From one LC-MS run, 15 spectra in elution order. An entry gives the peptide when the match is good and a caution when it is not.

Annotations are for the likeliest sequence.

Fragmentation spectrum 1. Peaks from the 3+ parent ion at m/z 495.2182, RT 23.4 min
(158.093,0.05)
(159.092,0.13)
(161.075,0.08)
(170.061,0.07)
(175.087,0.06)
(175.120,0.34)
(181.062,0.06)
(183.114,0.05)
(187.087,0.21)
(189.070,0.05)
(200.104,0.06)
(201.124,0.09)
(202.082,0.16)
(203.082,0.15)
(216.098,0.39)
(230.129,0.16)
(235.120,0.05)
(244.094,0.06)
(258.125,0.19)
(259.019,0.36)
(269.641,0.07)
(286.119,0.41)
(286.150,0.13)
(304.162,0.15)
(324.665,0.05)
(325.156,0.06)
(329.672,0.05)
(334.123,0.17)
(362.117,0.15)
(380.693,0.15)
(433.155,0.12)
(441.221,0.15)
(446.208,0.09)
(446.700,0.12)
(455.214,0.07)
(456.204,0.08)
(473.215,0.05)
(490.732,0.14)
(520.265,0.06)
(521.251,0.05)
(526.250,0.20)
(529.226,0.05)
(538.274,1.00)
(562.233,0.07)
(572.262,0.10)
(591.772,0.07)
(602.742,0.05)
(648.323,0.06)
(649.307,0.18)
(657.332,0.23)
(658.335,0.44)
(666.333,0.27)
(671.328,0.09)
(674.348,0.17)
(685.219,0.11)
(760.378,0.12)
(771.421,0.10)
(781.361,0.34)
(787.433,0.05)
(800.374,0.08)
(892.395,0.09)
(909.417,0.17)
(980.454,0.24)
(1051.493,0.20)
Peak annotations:
ion	m/z
y1-NH3	158.093
imm W	159.092
y1	175.120
internal-AQ	200.104
internal-QD-CO	216.098
internal-PH	235.120
internal-QD	244.094
a2	258.125
y4²⁺	269.641
b2	286.119
y2-H2O	286.150
y2	304.162
y5-H2O²⁺	324.665
y5-NH3²⁺	325.156
internal-WM[Oxidation]	334.123
b3	433.155
y3	441.221
y7-H2O²⁺	446.208
y7-NH3²⁺	446.700
y7²⁺	455.214
y8²⁺	490.732
y4-H2O	520.265
y4-NH3	521.251
y9²⁺	526.250
y4	538.274
y5-H2O	648.323
y5-NH3	649.307
y5	666.333
y6	781.361
y7-NH3	892.395
y7	909.417
y8	980.454
y9	1051.493
Assignment: [Formyl]-AWM[Oxidation]AAQDQPHER (prob. 70%); [Formyl]-AW[Oxidation]MAAQDQPHER (prob. 20%)
The doubt is over which residue is modified.

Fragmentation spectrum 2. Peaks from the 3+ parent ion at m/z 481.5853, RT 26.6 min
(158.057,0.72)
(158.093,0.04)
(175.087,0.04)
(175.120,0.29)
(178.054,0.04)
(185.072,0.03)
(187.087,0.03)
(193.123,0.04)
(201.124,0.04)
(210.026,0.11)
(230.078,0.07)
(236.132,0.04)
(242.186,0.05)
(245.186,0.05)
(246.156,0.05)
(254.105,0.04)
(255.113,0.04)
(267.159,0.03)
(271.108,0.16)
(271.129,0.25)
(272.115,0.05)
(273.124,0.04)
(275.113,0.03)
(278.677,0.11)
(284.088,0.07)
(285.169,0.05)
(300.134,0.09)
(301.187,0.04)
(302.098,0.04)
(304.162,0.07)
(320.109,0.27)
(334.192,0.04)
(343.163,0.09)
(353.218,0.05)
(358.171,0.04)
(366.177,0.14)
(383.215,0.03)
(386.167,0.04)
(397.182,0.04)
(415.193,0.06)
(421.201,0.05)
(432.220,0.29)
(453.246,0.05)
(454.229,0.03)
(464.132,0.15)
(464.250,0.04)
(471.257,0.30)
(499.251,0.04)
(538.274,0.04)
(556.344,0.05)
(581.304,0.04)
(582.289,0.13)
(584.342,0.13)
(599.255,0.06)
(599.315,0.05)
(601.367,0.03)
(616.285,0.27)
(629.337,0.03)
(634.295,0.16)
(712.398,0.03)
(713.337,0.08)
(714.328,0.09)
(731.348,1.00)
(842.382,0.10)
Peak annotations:
ion	m/z
y1-NH3	158.093
y1	175.120
internal-ND	230.078
b4²⁺	236.132
b2	242.186
internal-PW[Oxidation]	300.134
y2	304.162
internal-NDI	343.163
internal-KND	358.171
y5²⁺	366.177
y3-NH3	415.193
y6-H2O²⁺	421.201
y3	432.220
b4-H2O	453.246
b4-NH3	454.229
b4	471.257
a5	556.344
b5	584.342
y4-H2O	616.285
y4	634.295
b6	712.398
y5-H2O	713.337
y5-NH3	714.328
y5	731.348
y6-NH3	842.382
Assignment: LKNDIQPW[Oxidation]QER (prob. 75%)

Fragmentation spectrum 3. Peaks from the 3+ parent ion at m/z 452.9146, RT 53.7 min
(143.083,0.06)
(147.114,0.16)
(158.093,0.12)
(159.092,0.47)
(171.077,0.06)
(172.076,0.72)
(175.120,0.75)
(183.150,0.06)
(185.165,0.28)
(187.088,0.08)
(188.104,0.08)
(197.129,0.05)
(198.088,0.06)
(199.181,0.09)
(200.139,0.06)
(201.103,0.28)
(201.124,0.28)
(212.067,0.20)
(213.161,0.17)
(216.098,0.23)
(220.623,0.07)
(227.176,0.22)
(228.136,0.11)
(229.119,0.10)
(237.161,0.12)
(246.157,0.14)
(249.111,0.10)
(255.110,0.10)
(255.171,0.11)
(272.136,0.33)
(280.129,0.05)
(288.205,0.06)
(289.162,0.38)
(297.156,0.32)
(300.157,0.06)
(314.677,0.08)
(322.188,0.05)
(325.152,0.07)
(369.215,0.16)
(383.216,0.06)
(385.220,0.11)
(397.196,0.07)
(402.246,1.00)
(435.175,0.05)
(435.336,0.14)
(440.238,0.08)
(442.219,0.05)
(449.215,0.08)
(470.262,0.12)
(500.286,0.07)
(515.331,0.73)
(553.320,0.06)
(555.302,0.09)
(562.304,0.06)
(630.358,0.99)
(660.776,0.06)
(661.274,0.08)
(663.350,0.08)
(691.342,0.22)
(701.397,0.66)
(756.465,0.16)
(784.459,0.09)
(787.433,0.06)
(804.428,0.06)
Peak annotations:
ion	m/z
y1-NH3	158.093
imm W	159.092
y1	175.120
internal-NT-CO	188.104
internal-NT-H2O	198.088
internal-LN-CO	200.139
internal-DI-CO	201.124
internal-NT	216.098
a2	227.176
internal-LN	228.136
internal-DI	229.119
b2-H2O	237.161
b2	255.171
y2-NH3	272.136
y2	289.162
internal-ADI	300.157
b3	369.215
y3-NH3	385.220
y3	402.246
b4	470.262
y4	515.331
y5	630.358
y6	701.397
Assignment: [Acetyl]-VLNTWADIINR (prob. 85%)

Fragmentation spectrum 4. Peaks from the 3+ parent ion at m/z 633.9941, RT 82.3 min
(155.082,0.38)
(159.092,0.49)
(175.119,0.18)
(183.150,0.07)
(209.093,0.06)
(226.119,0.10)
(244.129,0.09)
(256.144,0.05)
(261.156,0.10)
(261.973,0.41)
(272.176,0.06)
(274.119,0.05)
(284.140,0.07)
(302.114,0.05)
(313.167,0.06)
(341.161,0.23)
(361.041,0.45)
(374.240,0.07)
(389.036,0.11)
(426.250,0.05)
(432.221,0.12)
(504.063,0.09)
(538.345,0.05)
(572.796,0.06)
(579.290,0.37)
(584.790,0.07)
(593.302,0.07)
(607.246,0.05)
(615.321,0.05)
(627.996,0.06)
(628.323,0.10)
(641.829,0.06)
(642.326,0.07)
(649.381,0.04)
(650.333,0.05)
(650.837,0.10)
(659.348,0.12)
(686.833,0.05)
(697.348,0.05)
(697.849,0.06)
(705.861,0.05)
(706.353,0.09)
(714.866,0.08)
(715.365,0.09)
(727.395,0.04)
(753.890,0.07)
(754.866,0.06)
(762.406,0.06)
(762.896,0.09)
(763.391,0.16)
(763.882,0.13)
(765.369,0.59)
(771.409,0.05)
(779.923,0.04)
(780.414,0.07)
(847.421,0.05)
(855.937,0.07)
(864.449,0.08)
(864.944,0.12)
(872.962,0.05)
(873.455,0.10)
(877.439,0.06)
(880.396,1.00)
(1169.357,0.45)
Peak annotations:
ion	m/z
b2	155.082
imm W	159.092
y2-NH3	244.129
y2	261.156
a3	313.167
b3	341.161
y3	374.240
precursor-H2O³⁺	627.996
precursor-NH3³⁺	628.323
y12-NH3²⁺	650.837
y12²⁺	659.348
y13-H2O²⁺	714.866
y13-NH3²⁺	715.365
b14-H2O²⁺	754.866
b14²⁺	763.882
y14-H2O²⁺	771.409
y14²⁺	780.414
y15-H2O²⁺	864.449
y15-NH3²⁺	864.944
y15²⁺	873.455
b16²⁺	877.439
Assignment: GPWLEPLRGPNGLDLNK and an aluminium ion in place of three protons (+23.958 Da), position not fixed by the fragments (prob. 40%)

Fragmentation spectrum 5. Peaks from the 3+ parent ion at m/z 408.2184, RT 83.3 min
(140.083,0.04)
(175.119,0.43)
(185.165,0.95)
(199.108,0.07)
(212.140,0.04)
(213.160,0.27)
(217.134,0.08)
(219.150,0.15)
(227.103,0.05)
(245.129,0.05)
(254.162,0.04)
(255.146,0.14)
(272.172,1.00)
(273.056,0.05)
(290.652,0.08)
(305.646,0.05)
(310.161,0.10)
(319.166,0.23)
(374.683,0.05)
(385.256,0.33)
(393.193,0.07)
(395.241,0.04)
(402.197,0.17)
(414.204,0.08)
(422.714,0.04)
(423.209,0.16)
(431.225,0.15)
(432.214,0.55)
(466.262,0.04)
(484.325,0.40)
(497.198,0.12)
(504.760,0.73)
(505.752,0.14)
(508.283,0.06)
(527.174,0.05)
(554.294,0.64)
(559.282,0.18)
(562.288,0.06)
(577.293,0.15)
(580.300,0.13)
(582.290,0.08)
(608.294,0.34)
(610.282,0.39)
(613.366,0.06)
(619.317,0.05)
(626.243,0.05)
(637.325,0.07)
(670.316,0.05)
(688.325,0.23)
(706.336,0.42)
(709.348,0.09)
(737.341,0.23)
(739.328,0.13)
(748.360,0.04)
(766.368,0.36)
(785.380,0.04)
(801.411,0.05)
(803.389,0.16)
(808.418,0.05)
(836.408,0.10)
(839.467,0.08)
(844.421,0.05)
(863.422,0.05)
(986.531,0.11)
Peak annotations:
ion	m/z
y1	175.119
a2	185.165
b2	213.160
internal-FP-CO	217.134
internal-FP	245.129
y2-H2O	254.162
y2-NH3	255.146
y2	272.172
y6-H2O²⁺	374.683
y3	385.256
y7-H2O²⁺	423.209
y7²⁺	432.214
y4	484.325
internal-VFPE[Cation:Al]	497.198
y8²⁺	505.752
internal-FPE[Cation:Al]E	527.174
a5	582.290
b5	610.282
y5	613.366
b6	739.328
y6-H2O	748.360
y6	766.368
y7	863.422
Assignment: LVFPEEVLPR and an aluminium ion in place of three protons (+23.958 Da), position not fixed by the fragments (prob. 90%)

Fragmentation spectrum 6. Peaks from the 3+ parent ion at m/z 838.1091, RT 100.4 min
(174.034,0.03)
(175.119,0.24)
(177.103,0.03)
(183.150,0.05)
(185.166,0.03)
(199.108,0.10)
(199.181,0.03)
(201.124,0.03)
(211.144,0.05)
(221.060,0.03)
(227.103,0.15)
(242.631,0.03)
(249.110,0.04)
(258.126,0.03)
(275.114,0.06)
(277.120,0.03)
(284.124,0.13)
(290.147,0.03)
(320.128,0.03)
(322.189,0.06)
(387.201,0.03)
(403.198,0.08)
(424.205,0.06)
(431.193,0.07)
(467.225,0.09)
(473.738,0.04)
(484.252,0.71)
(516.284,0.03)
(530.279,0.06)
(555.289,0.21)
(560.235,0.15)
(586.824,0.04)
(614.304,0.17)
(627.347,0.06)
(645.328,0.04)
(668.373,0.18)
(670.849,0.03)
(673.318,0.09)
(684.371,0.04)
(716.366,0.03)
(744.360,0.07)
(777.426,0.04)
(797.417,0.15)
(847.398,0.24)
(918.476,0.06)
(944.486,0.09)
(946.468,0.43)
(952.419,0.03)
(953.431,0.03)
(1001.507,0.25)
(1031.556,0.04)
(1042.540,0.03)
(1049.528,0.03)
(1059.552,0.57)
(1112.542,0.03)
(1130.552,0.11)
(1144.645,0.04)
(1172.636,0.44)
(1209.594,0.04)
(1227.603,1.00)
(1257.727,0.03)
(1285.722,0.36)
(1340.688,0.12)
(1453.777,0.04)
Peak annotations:
ion	m/z
y1	175.119
internal-LP-CO	183.150
b4-NH3²⁺	199.108
internal-LP	211.144
internal-GM[Dioxidation]	221.060
internal-PE	227.103
y4²⁺	242.631
internal-FE	277.120
b3-NH3	284.124
y2	290.147
internal-VGM[Dioxidation]	320.128
y3	387.201
b8²⁺	424.205
internal-PEGF	431.193
y4-NH3	467.225
b9²⁺	473.738
y4	484.252
b10²⁺	530.279
y5	555.289
internal-PEGFE	560.235
b11²⁺	586.824
y11²⁺	614.304
b6	627.347
y6	668.373
y12²⁺	670.849
internal-PEGFEL	673.318
b7	684.371
y7	797.417
b8	847.398
a9	918.476
y8	944.486
b9	946.468
y9	1001.507
a10	1031.556
b10	1059.552
y10-H2O	1112.542
y10	1130.552
a11	1144.645
b11	1172.636
y11-H2O	1209.594
y11	1227.603
a12	1257.727
b12	1285.722
y12	1340.688
y13	1453.777
Assignment: KGDLNVGM[Dioxidation]VLILPEGFELAPPDR (prob. 90%)

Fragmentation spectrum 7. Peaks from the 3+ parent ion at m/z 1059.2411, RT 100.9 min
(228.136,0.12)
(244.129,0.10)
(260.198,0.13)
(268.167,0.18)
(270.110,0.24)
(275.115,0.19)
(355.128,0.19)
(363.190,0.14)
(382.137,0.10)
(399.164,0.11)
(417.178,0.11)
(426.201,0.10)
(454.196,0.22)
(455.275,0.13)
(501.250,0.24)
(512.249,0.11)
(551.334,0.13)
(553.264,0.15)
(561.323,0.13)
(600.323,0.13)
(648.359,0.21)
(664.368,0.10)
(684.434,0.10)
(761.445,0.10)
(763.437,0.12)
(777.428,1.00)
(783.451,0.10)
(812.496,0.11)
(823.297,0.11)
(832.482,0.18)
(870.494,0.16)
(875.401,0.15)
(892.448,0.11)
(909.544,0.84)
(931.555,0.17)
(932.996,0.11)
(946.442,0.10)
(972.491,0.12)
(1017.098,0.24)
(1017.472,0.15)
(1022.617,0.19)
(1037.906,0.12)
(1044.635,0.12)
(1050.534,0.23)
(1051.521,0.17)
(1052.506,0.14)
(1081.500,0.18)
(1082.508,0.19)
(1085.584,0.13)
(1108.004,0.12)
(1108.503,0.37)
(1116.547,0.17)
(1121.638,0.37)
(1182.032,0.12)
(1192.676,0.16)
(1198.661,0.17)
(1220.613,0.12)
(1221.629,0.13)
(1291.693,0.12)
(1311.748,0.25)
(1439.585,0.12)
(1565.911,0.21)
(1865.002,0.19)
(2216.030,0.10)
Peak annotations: none made
Assignment: unidentified

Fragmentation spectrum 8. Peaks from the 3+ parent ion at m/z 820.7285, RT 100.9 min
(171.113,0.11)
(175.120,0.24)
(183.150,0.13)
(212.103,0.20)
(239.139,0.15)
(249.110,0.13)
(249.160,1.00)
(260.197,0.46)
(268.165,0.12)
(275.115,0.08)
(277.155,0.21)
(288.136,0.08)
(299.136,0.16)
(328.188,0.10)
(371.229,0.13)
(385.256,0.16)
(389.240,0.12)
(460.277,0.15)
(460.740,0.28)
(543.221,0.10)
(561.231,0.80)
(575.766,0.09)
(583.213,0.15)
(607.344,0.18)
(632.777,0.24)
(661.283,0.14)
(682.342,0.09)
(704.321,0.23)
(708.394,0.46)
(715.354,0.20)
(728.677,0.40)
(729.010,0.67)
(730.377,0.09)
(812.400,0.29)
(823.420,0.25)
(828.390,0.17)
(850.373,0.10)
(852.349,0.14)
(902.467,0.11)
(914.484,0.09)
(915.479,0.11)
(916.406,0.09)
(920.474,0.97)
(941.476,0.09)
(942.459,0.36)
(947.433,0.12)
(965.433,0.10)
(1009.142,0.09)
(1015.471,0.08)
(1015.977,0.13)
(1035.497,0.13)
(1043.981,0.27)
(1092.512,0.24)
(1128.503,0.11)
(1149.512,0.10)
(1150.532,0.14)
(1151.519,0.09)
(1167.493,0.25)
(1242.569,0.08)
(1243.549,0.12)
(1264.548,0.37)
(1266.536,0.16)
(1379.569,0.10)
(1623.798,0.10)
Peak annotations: none made
Assignment: not identified

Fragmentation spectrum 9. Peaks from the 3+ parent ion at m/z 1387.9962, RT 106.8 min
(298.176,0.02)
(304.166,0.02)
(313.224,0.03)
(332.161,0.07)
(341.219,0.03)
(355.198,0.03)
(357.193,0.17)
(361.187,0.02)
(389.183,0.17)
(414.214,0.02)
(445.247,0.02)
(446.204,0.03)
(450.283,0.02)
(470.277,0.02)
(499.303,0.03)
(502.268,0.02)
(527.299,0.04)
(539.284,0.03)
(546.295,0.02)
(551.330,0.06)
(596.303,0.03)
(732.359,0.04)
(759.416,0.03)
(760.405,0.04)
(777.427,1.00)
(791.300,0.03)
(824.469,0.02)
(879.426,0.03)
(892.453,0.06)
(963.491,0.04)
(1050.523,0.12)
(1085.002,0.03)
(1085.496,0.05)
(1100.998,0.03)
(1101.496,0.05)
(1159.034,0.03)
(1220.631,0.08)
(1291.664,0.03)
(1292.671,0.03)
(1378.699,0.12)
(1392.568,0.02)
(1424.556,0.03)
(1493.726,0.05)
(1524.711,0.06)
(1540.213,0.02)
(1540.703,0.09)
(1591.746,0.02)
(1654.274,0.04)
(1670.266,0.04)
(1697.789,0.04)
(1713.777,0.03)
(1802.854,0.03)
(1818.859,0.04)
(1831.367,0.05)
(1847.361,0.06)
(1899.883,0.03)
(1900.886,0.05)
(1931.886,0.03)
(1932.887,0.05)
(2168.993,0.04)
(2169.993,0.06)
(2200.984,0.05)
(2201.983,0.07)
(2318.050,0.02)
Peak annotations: none made
Assignment: unassigned

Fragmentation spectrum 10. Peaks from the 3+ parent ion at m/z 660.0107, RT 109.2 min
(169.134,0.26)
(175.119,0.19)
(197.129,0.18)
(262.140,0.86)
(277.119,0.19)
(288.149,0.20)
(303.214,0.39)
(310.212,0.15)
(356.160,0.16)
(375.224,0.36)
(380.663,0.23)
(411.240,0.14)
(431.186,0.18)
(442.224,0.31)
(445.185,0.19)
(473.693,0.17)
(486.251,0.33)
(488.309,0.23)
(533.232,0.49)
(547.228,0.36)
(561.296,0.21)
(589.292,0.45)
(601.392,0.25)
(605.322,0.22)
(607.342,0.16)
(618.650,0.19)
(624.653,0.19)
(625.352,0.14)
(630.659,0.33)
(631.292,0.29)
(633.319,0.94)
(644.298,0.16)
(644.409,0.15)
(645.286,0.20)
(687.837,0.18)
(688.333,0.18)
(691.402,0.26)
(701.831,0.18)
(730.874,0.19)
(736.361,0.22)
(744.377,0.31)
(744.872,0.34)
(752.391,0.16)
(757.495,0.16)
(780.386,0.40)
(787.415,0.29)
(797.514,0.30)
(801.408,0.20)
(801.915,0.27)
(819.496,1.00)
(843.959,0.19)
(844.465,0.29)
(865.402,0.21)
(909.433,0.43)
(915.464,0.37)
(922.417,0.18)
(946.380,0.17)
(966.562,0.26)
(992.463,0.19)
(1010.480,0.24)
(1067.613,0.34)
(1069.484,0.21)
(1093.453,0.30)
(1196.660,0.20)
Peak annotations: none made
Assignment: unidentified

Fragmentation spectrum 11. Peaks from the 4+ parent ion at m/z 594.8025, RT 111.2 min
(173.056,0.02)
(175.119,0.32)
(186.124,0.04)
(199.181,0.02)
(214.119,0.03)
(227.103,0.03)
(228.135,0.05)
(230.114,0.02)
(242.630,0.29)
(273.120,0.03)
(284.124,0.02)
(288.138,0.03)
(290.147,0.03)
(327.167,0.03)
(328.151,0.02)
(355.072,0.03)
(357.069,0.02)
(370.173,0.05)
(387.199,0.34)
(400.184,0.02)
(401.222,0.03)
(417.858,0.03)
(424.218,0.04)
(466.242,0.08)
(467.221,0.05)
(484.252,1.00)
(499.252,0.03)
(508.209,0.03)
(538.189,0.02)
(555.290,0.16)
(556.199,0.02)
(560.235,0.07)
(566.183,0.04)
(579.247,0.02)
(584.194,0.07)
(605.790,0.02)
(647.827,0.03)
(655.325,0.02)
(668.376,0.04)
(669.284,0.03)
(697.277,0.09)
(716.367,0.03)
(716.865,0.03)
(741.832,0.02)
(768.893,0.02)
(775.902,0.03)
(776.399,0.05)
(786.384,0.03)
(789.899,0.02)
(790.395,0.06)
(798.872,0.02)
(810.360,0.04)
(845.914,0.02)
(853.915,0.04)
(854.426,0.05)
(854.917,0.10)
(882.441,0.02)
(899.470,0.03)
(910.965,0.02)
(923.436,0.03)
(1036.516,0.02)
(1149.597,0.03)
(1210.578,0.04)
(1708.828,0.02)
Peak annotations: none made
Assignment: none found

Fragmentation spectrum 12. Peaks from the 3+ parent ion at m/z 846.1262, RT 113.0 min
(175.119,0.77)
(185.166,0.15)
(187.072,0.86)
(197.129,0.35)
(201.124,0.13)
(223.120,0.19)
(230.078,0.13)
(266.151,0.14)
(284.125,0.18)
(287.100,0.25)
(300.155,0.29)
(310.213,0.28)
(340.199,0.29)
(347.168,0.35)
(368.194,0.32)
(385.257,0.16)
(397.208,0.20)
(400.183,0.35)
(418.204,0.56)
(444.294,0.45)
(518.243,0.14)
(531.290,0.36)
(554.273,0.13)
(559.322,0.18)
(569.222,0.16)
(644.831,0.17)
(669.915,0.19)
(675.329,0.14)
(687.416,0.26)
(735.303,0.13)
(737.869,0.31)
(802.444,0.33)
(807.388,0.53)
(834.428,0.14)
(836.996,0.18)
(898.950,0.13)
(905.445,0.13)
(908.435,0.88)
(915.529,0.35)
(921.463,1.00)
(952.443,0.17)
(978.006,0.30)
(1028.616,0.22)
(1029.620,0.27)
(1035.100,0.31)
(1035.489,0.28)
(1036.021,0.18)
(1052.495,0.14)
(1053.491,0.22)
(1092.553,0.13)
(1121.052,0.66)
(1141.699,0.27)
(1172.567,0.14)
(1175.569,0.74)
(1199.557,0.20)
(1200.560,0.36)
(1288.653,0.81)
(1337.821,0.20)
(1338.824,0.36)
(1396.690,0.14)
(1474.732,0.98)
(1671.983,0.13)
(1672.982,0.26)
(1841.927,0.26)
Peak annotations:
ion	m/z
y1	175.119
y4	444.294
y5	559.322
b5	675.329
y6	687.416
y7	802.444
y8	915.529
y9	1028.616
y9+i	1029.620
b8	1052.495
y10	1141.699
b9	1199.557
y12	1337.821
Assignment: [Acetyl]-RMPTFFETFPVLLLDKDGIVR (prob. 75%)

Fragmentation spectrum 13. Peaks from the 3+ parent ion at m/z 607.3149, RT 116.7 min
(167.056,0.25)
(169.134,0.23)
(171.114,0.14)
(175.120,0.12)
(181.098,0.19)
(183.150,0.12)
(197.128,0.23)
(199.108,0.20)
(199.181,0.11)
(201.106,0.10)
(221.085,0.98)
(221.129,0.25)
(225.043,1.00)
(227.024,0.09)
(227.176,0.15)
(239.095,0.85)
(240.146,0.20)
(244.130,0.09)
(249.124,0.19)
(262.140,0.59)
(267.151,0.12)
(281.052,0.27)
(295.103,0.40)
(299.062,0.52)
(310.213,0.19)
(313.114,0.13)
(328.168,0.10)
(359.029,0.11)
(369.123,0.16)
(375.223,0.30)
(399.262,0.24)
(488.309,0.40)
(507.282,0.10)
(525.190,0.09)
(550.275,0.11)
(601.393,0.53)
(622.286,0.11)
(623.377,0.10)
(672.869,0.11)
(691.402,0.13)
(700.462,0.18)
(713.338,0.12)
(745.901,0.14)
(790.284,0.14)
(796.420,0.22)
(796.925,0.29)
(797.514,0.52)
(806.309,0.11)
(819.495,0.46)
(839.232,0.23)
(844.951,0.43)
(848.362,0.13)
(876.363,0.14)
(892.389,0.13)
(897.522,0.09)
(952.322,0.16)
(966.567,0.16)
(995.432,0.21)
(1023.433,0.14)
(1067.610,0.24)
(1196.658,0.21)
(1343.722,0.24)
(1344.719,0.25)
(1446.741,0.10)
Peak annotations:
ion	m/z
a2	201.106
y2-H2O	244.130
y2	262.140
internal-PVL	310.213
y3	375.223
y7²⁺	399.262
y4	488.309
y5	601.393
y6	700.462
y12²⁺	745.901
y13²⁺	796.420
y13²⁺+i	796.925
y7	797.514
y14²⁺	844.951
a7	848.362
b7	876.363
a8	995.432
b8	1023.433
y10	1196.658
y11	1343.722
y11+i	1344.719
Assignment: MPTFFETFPVLLLDK with a sodium ion in place of a proton (+21.982 Da) (unlocalised) (prob. 90%)

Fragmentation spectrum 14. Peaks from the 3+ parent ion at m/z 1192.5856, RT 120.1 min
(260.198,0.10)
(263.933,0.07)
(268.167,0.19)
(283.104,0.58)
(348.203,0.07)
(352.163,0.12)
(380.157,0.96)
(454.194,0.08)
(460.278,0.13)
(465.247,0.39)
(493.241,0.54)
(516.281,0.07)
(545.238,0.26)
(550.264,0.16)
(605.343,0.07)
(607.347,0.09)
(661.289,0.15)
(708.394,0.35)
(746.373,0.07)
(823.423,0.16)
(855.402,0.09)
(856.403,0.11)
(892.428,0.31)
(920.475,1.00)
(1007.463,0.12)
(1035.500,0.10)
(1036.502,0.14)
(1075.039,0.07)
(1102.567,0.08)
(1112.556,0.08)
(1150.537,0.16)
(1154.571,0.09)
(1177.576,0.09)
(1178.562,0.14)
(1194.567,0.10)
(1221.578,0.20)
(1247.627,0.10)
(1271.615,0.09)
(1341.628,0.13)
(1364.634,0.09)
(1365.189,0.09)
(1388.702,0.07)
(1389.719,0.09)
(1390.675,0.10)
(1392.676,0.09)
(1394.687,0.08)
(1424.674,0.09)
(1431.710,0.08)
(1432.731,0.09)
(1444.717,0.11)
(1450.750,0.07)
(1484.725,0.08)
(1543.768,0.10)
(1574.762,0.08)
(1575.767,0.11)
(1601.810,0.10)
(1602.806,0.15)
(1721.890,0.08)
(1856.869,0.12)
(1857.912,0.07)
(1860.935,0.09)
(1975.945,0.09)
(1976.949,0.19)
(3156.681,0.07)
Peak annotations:
ion	m/z
y2	260.198
internal-GPL	268.167
y4	460.278
y5	607.347
internal-PDTFAE	661.289
y6	708.394
y7	823.423
y8	920.475
y9	1035.500
b21²⁺	1036.502
b23-H2O²⁺	1112.556
y10	1150.537
y11	1221.578
y26-H2O²⁺	1388.702
y15	1601.810
y15+i	1602.806
Assignment: VN[Deamidated]GGPLGEGLDKLYPGGSFDPLGLADDPDTFAELK (prob. 90%)

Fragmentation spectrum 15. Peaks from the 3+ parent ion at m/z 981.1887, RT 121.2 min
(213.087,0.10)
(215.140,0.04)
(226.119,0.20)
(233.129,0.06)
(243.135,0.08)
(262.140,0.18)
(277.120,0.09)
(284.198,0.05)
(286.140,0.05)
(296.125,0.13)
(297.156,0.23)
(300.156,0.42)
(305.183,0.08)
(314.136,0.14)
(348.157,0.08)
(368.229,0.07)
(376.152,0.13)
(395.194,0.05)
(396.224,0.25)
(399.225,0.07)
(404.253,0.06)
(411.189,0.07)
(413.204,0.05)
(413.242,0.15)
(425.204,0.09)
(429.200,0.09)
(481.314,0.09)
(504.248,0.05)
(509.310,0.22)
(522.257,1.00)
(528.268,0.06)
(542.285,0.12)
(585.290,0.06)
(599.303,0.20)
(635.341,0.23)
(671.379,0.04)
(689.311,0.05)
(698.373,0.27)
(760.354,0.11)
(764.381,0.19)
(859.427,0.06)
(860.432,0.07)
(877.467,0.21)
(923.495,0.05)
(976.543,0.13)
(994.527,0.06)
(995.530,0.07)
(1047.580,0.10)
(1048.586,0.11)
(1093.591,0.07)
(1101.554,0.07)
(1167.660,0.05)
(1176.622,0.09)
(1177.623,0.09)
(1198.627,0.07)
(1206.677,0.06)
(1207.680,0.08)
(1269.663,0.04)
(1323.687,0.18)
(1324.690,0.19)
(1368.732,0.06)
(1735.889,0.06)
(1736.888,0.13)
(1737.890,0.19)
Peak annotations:
ion	m/z
internal-PD	213.087
internal-EI-CO	215.140
internal-PQ	226.119
internal-EI	243.135
y2	262.140
internal-FE	277.120
internal-AVL	284.198
internal-E[Carbamidomethyl]V	286.140
internal-PDT-H2O	296.125
internal-PQA	297.156
b3	300.156
internal-PDT	314.136
internal-FEA	348.157
internal-PYD	376.152
internal-VPQA	396.224
internal-IE[Carbamidomethyl]V	399.225
internal-EIE[Carbamidomethyl]-H2O	411.189
internal-PDTV	413.204
b4	413.242
y3	425.204
internal-EIE[Carbamidomethyl]	429.200
y4-H2O	504.248
internal-PQAVL	509.310
y4	522.257
internal-VEIE[Carbamidomethyl]	528.268
b5	599.303
y5	635.341
internal-PDTVFE	689.311
b6	698.373
y6	764.381
y7-NH3	860.432
y7	877.467
b8	923.495
y8	976.543
b9	994.527
b9+i	995.530
y9	1047.580
y9+i	1048.586
b10	1093.591
y10	1176.622
y10+i	1177.623
b11	1206.677
b11+i	1207.680
y11	1323.687
y11+i	1324.690
y15	1735.889
Assignment: AVEIE[Carbamidomethyl]VPQAVLPDTVFEAVIELPYDK (prob. 75%)

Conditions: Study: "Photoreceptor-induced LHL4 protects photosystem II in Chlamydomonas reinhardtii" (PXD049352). Origin (species): Chlamydomonas reinhardtii. Mildly lysed cells crosslinked with DMTMM, thylakoids purified and separated by BN-PAGE; LHL4 bands excised, re-crosslinked, in-gel digested; 180 min LC gradient, Orbitrap Exploris 480, stepped HCD, charge 3-8. The peptides result from digestion with trypsin. Instrument used: Orbitrap Exploris 480.